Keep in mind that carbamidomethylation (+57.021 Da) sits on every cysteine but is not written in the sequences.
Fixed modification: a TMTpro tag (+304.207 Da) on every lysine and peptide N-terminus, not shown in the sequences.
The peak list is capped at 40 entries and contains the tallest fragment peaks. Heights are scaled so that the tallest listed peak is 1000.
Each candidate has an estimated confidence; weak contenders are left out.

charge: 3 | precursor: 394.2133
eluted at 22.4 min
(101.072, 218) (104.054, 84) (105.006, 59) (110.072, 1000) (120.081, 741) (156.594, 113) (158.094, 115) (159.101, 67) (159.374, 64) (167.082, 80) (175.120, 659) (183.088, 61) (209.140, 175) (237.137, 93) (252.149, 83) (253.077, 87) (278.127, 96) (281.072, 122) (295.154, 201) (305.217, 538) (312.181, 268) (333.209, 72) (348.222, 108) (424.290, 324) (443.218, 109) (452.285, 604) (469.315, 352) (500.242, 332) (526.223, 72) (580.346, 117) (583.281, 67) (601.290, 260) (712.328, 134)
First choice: FQTGMHR
Posterior probability: 99%
PTMs: only the fixed ones | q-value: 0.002 | Protein: Anaphase-promoting complex subunit 1 (Anapc1, P53995) | Protein positions: 1336-1342
Fragment ions: 101.072 immonium Q; 104.054 immonium M; 110.072 immonium H; 120.081 immonium F; 156.594 y2++; 158.094 y1-NH3+; 175.120 y1+; 295.154 y2-NH3+; 305.217 cleaved tag; 312.181 y2+; 424.290 a1+; 443.218 y3+; 452.285 b1+; 500.242 y4+; 580.346 b2+; 583.281 y5-H2O+; 601.290 y5+; 712.328 y6-NH3+

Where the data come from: The sample material stems from Mus musculus. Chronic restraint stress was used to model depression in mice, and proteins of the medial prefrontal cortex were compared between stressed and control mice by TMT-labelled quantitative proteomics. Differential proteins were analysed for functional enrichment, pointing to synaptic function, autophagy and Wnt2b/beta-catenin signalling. Conditions of this sample: material: medial prefrontal cortex. For digestion, trypsin was used. Instrument = Orbitrap Fusion Lumos.